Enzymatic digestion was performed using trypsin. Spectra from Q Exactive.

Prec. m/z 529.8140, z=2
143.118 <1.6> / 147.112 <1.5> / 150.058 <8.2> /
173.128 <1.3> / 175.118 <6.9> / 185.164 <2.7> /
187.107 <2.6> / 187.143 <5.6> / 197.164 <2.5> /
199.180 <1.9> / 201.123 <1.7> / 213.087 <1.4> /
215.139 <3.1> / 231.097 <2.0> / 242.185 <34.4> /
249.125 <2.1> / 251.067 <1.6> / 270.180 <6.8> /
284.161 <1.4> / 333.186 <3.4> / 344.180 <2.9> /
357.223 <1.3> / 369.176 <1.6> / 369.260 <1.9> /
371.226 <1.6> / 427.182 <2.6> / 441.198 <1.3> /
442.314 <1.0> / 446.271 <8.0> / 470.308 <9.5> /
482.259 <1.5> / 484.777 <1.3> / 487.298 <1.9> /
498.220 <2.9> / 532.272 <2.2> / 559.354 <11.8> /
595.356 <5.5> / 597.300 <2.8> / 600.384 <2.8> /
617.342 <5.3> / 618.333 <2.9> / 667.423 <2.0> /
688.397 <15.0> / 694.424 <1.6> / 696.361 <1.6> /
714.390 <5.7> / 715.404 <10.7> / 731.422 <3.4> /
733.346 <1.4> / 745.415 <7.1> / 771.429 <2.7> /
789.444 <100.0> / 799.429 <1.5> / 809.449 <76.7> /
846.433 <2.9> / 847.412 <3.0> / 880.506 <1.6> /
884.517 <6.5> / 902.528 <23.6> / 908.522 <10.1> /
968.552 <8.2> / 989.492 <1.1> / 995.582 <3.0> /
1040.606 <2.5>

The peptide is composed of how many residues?
A total of 9 residues.

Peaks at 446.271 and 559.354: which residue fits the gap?
Delta = 113.083; match: leucine or isoleucine (L/I) (residue mass 113.084).

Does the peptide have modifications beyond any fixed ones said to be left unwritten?
Yes, this peptide has carbamidomethylation on the N-terminus.

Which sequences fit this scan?
(cam)-VLTEIIASR (0.85)

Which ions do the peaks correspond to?
175.118 -> y1; 187.143 -> int LT-CO; 213.087 -> int TE-H2O; 215.139 -> int LT; 231.097 -> int TE; 242.185 -> a2; 270.180 -> b2; 333.186 -> y3; 344.180 -> int LTE; 371.226 -> b3; 446.271 -> y4; 482.259 -> b4-H2O; 559.354 -> y5; 688.397 -> y6; 771.429 -> y7-H2O; 789.444 -> y7; 902.528 -> y8

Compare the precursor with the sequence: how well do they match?
Error in ppm: +0.3 (calculated m/z 529.8139).

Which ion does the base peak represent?
You are looking at y7 at m/z 789.444, which corresponds to the last 7 residues (TEIIASR), charge 1+.

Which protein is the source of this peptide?
Annexin A5 (ANXA5, P08758), residues 109 to 117.